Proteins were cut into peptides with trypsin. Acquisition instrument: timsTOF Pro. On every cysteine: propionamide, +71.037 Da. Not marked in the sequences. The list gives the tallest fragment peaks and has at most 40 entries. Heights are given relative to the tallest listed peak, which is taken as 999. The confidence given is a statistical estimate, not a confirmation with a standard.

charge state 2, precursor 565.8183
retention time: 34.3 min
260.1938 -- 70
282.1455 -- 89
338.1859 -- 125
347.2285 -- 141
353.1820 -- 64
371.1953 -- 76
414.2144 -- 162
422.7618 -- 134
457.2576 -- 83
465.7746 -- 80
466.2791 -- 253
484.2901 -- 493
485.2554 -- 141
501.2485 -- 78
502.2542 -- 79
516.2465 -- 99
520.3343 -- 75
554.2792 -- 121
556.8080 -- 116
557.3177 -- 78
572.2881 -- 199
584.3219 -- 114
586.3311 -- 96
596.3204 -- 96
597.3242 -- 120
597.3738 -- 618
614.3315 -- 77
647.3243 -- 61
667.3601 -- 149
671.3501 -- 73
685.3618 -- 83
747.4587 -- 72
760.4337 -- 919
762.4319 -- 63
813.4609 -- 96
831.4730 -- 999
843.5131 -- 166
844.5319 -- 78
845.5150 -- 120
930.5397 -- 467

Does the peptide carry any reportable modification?
No modifications to list.

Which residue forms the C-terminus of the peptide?
Lysine (K)

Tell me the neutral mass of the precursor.
Applying (m/z − 1.00728) × 2 yields 1129.622 Da.

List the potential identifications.
EAVAYLHSLK
Confidence: confident

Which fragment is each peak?
260.1938 [y2]; 282.1455 [b3-H2O]; 347.2285 [y3]; 353.1820 [b4-H2O]; 371.1953 [b4]; 414.2144 [int YLH]; 457.2576 [y8-NH3^2]; 465.7746 [y8^2]; 466.2791 [y4-H2O]; 484.2901 [y4]; 501.2485 [int YLHS]; 516.2465 [b5-H2O]; 556.8080 [p-H2O^2]; 597.3738 [y5]; 760.4337 [y6]; 813.4609 [y7-H2O]; 831.4730 [y7]; 930.5397 [y8]

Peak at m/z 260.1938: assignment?
At m/z 260.1938 the ion is y2, which denotes the last 2 residues (LK), charge 1+.

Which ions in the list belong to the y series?
y2, y3, y4, y5, y6, y7 and y8.

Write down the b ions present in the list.
b4.